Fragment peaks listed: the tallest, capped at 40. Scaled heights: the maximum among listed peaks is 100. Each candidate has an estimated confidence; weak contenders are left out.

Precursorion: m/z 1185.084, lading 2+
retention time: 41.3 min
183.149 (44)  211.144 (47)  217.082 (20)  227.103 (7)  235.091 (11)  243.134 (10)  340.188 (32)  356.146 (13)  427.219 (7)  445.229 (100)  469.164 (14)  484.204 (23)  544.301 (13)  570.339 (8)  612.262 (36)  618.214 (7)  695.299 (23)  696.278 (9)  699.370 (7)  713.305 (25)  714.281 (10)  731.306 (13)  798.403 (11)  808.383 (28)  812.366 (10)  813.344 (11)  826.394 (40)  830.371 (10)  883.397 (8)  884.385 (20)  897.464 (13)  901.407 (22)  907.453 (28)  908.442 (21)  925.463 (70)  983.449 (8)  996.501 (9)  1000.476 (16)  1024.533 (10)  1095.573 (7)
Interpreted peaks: {"y2": 235.09, "y4": 445.23, "y5": 544.30, "b5": 618.21, "b6": 731.31, "b7": 830.37, "b8": 901.41, "b9": 1000.48, "y2-H2O": 217.08, "y4-H2O": 427.22, "b4-H2O": 469.16, "b6-NH3": 714.28, "b7-H2O": 812.37, "b7-NH3": 813.34, "b8-H2O": 883.40, "b8-NH3": 884.39, "b9-NH3": 983.45, "internal PLE": 340.19, "internal PEE": 356.15, "internal PEEQ": 484.20, "internal PEEQQ": 612.26, "internal PEEQQT": 713.31}
Proposed sequence: ENQDMLVAVPEEQQTLVPLES (highly likely)
Modified residues: none; Formula: C101H165N25O38S; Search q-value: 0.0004; Precursor neutral mass: 2368.153 Da

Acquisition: organism=Ursus arctos arctos. Plasma proteomics of wild subadult Scandinavian brown bears sampled during hibernation (winter) and in the active state (summer). Paired winter and summer samples from the same bears allow identification of proteins linked to hibernation physiology. Protease used: trypsin. Spectra were acquired by HCD fragmentation; the instrument was Q Exactive HF.